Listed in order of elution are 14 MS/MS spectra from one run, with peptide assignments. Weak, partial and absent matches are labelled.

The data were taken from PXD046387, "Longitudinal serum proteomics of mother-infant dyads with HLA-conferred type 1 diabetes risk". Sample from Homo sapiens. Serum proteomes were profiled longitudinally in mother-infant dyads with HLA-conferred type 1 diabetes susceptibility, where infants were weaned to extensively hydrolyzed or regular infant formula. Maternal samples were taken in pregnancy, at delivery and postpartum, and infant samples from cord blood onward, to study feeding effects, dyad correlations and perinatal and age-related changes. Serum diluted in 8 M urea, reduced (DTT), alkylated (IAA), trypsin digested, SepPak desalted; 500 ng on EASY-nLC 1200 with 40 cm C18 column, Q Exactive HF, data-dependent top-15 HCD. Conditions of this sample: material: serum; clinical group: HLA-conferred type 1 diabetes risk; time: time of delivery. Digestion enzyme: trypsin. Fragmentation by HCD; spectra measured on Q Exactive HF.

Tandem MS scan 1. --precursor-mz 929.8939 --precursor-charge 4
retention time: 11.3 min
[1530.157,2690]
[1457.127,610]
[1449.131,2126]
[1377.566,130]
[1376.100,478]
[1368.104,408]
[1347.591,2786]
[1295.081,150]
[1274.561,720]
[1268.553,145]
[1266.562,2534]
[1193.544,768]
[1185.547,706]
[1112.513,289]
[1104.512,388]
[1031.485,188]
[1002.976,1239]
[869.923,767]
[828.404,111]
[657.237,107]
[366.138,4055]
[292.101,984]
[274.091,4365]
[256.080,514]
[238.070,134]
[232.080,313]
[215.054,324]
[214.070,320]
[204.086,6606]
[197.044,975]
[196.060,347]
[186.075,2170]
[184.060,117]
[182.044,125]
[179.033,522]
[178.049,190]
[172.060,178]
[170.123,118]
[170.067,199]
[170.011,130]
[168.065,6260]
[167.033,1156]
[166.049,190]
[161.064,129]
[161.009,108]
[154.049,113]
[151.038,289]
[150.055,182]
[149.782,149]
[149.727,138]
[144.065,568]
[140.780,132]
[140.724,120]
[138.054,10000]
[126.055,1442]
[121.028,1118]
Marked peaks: no assignments
First choice: not identified

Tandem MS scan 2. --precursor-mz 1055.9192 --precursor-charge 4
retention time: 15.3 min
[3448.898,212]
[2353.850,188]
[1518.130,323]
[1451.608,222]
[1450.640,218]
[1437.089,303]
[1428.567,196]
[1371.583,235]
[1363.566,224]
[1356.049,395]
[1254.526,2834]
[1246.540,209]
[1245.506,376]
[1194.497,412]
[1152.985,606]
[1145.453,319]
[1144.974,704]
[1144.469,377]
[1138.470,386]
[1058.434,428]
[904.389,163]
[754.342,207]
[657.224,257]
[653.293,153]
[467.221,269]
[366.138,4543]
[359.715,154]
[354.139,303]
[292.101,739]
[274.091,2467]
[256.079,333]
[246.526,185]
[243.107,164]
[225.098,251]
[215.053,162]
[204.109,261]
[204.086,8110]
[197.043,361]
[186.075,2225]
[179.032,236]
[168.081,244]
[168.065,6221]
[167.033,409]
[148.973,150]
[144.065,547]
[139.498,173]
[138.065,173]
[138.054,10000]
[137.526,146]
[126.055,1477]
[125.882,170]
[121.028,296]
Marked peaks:
mz,ion
138.054,oxonium HexNAc fragment
204.086,oxonium HexNAc
168.065,oxonium HexNAc-2H2O
366.138,oxonium HexHexNAc
1254.526,Y1^2
274.091,oxonium NeuAc-H2O
186.075,oxonium HexNAc-H2O
292.101,oxonium NeuAc
1152.985,Y0^2
144.065,oxonium HexNAc fragment
1356.049,Y2^2
1138.470,b9
1518.130,Y4^2
354.139,b3
1437.089,Y3^2
467.221,b4
657.224,oxonium HexHexNAcNeuAc
225.098,b2
1363.566,b11
1450.640,b12
754.342,b6
138.065,y1-18
243.107,y2
904.389,Y2^3
653.293,b5
First choice: SHEIWTHSC[+57.0215]PQSPGN[+1913.6770]GTDASH at M+2 - probable, 90%

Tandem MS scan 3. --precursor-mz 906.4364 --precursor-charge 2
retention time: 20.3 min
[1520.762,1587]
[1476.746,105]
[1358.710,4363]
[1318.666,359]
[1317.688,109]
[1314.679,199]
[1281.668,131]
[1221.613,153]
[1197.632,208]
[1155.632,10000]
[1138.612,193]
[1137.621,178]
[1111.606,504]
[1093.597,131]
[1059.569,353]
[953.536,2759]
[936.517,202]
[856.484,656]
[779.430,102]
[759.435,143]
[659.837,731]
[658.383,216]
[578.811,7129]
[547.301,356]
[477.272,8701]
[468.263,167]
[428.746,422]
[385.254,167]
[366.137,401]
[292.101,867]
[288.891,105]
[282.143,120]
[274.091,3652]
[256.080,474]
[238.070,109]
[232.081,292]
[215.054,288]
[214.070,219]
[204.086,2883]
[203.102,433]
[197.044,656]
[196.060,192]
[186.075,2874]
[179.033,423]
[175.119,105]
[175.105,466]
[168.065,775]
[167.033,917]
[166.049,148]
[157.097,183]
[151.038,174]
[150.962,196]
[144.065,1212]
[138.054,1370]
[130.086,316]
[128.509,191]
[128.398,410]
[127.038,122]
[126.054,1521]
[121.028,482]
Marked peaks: no assignments
First choice: unidentified

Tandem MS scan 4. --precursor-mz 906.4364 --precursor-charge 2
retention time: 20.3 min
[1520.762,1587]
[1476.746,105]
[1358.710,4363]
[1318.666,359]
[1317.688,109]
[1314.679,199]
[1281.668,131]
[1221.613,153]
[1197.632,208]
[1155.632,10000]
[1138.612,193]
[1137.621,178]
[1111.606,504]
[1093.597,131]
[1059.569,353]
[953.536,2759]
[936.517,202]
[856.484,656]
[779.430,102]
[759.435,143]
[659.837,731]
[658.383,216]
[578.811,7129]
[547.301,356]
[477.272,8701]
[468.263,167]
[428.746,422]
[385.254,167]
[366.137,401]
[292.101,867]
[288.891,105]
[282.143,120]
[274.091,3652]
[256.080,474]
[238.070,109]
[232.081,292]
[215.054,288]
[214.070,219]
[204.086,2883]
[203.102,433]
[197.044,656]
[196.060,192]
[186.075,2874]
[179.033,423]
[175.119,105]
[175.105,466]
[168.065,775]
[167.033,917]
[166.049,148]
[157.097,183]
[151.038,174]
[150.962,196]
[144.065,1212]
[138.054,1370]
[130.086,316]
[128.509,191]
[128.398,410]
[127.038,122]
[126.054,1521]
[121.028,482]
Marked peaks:
mz,ion
1155.632,Y0
477.272,y9^2
1358.710,Y1
274.091,oxonium NeuAc-H2O
204.086,oxonium HexNAc
186.075,oxonium HexNAc-H2O
953.536,y9
138.054,oxonium HexNAc fragment
144.065,oxonium HexNAc fragment
292.101,oxonium NeuAc
168.065,oxonium HexNAc-2H2O
856.484,y8
175.105,a2
203.102,b2
428.746,y8^2
366.137,oxonium HexHexNAc
658.383,y6
936.517,y9-17
468.263,y9-18^2
385.254,y3
759.435,y7
282.143,b3-18
175.119,y1
First choice: TTPPTTATPIR with O-linked sugar of composition HexNAc1Hex1NeuAc1 (+656.228 Da) (unlocalised) - probable, 90%

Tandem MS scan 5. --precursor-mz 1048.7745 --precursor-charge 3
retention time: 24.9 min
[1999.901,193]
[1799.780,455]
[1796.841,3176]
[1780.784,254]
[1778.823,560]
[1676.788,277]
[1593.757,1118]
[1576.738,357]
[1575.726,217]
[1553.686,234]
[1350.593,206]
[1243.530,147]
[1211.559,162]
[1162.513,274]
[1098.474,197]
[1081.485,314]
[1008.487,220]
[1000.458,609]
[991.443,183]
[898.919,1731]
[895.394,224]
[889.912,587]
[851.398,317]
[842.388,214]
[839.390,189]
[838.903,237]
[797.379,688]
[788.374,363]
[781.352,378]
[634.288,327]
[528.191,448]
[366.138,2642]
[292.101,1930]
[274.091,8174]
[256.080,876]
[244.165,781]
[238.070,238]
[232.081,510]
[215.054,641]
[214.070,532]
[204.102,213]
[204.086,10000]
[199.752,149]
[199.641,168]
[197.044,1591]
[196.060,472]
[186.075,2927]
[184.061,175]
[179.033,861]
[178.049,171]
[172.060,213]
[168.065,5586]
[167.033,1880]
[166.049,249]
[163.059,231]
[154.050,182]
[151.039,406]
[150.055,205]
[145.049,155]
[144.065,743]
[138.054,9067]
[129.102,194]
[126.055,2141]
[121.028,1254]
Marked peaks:
mz,ion
204.086,oxonium HexNAc
138.054,oxonium HexNAc fragment
274.091,oxonium NeuAc-H2O
168.065,oxonium HexNAc-2H2O
1796.841,Y1
186.075,oxonium HexNAc-H2O
366.138,oxonium HexHexNAc
292.101,oxonium NeuAc
898.919,Y1^2
1593.757,Y0
244.165,y2
144.065,oxonium HexNAc fragment
797.379,Y0^2
1000.458,Y2^2
528.191,oxonium Hex2HexNAc
781.352,y6
634.288,y5
1081.485,Y3^2
1162.513,Y4^2
895.394,y7
1008.487,y8
1350.593,b11
129.102,y1-18
1999.901,Y2
991.443,y8-17
1243.530,Y5^2
First choice: ENKDVLN[+1548.5448]FTC[+57.0215]EPK at M+2 - probable, 90%

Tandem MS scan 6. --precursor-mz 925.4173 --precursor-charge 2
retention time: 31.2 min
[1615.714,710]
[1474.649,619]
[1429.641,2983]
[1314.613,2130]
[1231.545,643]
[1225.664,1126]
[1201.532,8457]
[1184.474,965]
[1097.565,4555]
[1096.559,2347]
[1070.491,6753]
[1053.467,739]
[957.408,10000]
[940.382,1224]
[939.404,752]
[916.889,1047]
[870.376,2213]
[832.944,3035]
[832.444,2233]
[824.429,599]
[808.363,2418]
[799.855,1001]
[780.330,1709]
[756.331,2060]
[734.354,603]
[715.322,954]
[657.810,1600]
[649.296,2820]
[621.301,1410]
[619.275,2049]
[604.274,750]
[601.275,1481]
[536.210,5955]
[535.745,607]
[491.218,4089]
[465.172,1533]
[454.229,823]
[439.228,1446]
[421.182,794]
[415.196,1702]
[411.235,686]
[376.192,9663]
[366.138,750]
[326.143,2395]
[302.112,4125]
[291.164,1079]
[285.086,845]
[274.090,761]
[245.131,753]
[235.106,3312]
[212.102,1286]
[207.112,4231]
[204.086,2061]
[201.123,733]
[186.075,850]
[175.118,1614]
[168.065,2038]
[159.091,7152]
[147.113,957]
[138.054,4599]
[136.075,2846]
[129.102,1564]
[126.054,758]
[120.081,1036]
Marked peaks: no assignments
First choice: no confident match

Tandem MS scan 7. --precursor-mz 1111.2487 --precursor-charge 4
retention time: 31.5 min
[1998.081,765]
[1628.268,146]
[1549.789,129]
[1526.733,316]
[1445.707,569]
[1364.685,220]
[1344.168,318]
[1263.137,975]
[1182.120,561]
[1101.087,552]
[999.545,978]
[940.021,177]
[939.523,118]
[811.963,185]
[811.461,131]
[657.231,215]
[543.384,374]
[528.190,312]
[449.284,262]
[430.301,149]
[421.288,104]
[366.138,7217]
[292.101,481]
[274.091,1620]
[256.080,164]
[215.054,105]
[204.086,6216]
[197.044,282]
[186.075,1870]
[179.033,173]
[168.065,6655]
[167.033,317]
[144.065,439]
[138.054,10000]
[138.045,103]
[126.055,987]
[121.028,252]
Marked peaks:
mz,ion
138.054,oxonium HexNAc fragment
366.138,oxonium HexHexNAc
168.065,oxonium HexNAc-2H2O
204.086,oxonium HexNAc
186.075,oxonium HexNAc-H2O
999.545,Y1^2
1263.137,Y4^2
1998.081,Y1
1182.120,Y3^2
1101.087,Y2^2
144.065,oxonium HexNAc fragment
543.384,y5
1344.168,Y5^2
528.190,oxonium Hex2HexNAc
449.284,b4
430.301,y4
First choice: VVLHPNYSQVDIGLIK plus an N-glycan near 2645 Da; its composition is open, taking the precursor as the M+2 isotope peak - probable, 90%

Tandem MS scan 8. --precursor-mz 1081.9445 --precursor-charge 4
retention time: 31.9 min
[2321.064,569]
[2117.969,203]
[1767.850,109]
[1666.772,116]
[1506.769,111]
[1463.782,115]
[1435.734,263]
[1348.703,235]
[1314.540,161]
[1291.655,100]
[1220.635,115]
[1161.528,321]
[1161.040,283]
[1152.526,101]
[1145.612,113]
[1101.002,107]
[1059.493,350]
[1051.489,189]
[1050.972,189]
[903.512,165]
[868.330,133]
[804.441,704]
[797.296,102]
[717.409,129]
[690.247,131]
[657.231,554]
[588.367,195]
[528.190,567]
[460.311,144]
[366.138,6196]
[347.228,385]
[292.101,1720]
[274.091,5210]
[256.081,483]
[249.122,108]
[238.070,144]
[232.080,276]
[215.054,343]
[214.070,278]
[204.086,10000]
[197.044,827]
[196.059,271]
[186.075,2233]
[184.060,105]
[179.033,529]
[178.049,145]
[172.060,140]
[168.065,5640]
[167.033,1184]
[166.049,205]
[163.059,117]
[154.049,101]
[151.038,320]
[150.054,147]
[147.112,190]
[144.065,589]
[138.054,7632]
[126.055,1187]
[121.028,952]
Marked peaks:
mz,ion
204.086,oxonium HexNAc
138.054,oxonium HexNAc fragment
366.138,oxonium HexHexNAc
168.065,oxonium HexNAc-2H2O
274.091,oxonium NeuAc-H2O
186.075,oxonium HexNAc-H2O
292.101,oxonium NeuAc
804.441,y7
144.065,oxonium HexNAc fragment
2321.064,Y1
528.190,oxonium Hex2HexNAc
657.231,oxonium HexHexNAcNeuAc
347.228,y3
1059.493,Y0^2
1161.040,Y1^2
2117.969,Y0
588.367,y5
147.112,y1
903.512,y8
1314.540,b13
460.311,y4
868.330,b8-18
717.409,y6
1145.612,y11
249.122,b2
797.296,b7-18
First choice: TFSSMTC[+57.0215]ASGAN[+2204.7724]VSEQLSLK at M+2 - probable, 90%

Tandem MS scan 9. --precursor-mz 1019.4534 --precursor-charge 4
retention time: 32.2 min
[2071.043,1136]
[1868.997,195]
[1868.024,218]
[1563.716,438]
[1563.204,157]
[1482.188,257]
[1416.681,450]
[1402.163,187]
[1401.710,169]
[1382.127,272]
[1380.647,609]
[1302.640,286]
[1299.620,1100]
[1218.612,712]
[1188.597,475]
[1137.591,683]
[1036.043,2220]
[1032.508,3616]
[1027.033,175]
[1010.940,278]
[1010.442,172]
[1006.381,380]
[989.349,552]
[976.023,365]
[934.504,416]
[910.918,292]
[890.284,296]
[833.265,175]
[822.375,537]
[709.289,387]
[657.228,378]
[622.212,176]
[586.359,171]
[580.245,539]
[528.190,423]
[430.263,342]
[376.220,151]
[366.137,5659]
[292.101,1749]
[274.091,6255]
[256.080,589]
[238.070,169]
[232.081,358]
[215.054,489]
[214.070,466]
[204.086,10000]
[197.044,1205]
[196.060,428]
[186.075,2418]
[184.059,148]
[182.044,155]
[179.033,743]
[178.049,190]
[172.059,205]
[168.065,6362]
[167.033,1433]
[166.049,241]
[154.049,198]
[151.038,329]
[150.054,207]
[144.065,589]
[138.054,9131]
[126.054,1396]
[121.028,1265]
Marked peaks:
mz,ion
204.086,oxonium HexNAc
138.054,oxonium HexNAc fragment
168.065,oxonium HexNAc-2H2O
274.091,oxonium NeuAc-H2O
366.137,oxonium HexHexNAc
186.075,oxonium HexNAc-H2O
1036.043,Y1^2
292.101,oxonium NeuAc
1299.620,Y4^2
1218.612,Y3^2
1137.591,Y2^2
1380.647,Y5^2
144.065,oxonium HexNAc fragment
528.190,oxonium Hex2HexNAc
934.504,Y0^2
657.228,oxonium HexHexNAcNeuAc
430.263,y4
1868.024,Y0
586.359,y5
376.220,b3
First choice: VLYLAAYN[+2204.7724]C[+57.0215]TLRPVSK at M+2 - probable, 90%

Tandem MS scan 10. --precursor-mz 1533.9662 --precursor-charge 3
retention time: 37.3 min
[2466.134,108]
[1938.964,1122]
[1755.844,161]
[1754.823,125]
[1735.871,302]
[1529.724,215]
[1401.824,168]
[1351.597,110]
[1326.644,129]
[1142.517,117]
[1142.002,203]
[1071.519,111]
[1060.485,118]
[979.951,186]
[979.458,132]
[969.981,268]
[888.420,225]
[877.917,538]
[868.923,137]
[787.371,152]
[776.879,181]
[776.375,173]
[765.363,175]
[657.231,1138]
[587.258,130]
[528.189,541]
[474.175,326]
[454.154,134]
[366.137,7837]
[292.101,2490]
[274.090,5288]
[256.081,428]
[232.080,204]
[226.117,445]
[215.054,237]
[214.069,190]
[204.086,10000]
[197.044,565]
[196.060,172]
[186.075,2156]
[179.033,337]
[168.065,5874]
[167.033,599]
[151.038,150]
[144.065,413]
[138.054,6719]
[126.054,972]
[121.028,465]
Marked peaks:
mz,ion
204.086,oxonium HexNAc
366.137,oxonium HexHexNAc
138.054,oxonium HexNAc fragment
168.065,oxonium HexNAc-2H2O
186.075,oxonium HexNAc-H2O
1938.964,Y1
528.189,oxonium Hex2HexNAc
226.117,int PQ
144.065,oxonium HexNAc fragment
474.175,y4
1735.871,Y0
969.981,Y1^2
888.420,y8
776.879,y14^2+i
776.375,y14^2
787.371,y7
587.258,y5
1326.644,y12
1071.519,Y2^2
2466.134,Y4
First choice: ALPQPQNVTSLLGC[+57.0215]TH carrying about 2864 Da of N-glycan of unsettled composition - probable, 90%

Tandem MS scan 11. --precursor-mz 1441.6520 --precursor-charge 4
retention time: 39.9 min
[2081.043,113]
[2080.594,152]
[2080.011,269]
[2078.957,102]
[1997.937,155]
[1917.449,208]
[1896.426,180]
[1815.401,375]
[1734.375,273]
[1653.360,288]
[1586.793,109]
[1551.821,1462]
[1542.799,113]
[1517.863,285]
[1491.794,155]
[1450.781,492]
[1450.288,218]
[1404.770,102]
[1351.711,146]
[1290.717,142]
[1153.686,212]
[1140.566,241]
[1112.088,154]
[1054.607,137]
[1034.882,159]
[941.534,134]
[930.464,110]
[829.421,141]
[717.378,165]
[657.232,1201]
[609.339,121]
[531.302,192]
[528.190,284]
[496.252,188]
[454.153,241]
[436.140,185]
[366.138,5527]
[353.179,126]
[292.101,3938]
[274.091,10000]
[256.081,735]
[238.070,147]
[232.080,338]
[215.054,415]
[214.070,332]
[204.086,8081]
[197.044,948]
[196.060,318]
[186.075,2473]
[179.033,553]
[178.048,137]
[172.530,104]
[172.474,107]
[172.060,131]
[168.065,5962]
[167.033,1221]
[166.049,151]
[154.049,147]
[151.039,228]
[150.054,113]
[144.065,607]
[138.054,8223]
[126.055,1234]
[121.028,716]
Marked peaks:
mz,ion
138.054,oxonium HexNAc fragment
204.086,oxonium HexNAc
168.065,oxonium HexNAc-2H2O
366.138,oxonium HexHexNAc
186.075,oxonium HexNAc-H2O
1551.821,Y1^2
144.065,oxonium HexNAc fragment
1450.781,Y0^2+i
1815.401,Y4^2
1653.360,Y2^2
1517.863,b14
528.190,oxonium Hex2HexNAc
1734.375,Y3^2
1140.566,y9-17
1450.288,Y0^2
1153.686,b11
496.252,y3
1896.426,Y5^2
1034.882,Y1^3
1290.717,b12
829.421,y6
1054.607,b10
941.534,b9
609.339,y4
930.464,y7
1404.770,b13
First choice: VSEGKDVLLLVHNLPQNLTGYIWYK, glycosylated (about 2864 Da of glycan, composition uncertain) - probable, 90%

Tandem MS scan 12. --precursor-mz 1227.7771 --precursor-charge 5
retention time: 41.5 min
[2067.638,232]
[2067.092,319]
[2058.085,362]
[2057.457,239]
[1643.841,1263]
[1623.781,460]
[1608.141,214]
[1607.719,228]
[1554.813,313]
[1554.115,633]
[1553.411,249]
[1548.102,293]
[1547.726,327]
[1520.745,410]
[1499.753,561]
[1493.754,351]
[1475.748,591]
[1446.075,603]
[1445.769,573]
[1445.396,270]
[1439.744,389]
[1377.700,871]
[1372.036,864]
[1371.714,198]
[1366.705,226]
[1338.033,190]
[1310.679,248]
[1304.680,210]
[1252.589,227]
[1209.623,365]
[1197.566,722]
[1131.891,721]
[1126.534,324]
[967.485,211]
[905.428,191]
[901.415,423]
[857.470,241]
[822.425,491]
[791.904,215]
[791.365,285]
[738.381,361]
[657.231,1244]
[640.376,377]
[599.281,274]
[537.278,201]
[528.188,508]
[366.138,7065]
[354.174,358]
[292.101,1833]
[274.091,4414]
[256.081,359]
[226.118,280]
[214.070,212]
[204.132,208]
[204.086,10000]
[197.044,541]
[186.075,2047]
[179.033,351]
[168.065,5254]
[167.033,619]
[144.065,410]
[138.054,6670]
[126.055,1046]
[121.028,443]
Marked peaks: no assignments
First choice: unknown

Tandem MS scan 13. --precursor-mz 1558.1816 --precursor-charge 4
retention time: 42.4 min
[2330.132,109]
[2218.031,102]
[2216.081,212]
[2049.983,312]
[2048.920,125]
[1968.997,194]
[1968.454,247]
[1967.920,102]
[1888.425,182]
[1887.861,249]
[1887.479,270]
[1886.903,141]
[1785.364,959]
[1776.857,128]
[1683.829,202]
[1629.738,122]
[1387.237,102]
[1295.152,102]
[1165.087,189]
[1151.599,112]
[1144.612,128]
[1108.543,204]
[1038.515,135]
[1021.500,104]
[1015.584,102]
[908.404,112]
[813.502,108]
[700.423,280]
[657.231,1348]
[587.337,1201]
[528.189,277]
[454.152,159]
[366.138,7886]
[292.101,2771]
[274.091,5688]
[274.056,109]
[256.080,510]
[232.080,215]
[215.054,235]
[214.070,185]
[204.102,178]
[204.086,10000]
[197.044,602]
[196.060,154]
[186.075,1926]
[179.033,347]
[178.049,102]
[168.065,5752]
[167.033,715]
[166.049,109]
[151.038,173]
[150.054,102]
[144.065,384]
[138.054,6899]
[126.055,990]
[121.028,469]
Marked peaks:
mz,ion
204.086,oxonium HexNAc
366.138,oxonium HexHexNAc
138.054,oxonium HexNAc fragment
168.065,oxonium HexNAc-2H2O
274.091,oxonium NeuAc-H2O
292.101,oxonium NeuAc
186.075,oxonium HexNAc-H2O
657.231,oxonium HexHexNAcNeuAc
587.337,y5
1785.364,Y1^2
144.065,oxonium HexNAc fragment
700.423,y6
528.189,oxonium Hex2HexNAc
2216.081,y19
1108.543,y19^2
1683.829,Y0^2
1165.087,y20^2
1886.903,Y2^2
1038.515,b10
1144.612,y10
1151.599,b11
908.404,b9-17
813.502,y7
1021.500,b10-17
1967.920,Y3^2
1295.152,y22^2
1387.237,y24^2
1015.584,y9
First choice: YTGN[+2861.0001]ASALFILPDQDKMEEVEAMLLPETLK at M+2 - probable, 90%

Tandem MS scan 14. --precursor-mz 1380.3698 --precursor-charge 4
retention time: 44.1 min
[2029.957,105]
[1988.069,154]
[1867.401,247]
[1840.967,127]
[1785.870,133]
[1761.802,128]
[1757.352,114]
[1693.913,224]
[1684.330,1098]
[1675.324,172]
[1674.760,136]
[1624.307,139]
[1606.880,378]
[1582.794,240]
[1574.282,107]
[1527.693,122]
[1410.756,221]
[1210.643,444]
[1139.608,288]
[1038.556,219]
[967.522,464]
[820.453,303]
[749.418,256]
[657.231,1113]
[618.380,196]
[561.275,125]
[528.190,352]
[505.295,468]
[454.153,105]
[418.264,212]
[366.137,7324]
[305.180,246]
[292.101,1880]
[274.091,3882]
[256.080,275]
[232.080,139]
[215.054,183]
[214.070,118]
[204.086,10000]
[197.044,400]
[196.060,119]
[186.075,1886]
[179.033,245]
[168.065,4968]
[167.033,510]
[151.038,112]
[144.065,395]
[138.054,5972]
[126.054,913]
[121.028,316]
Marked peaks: no assignments
First choice: unknown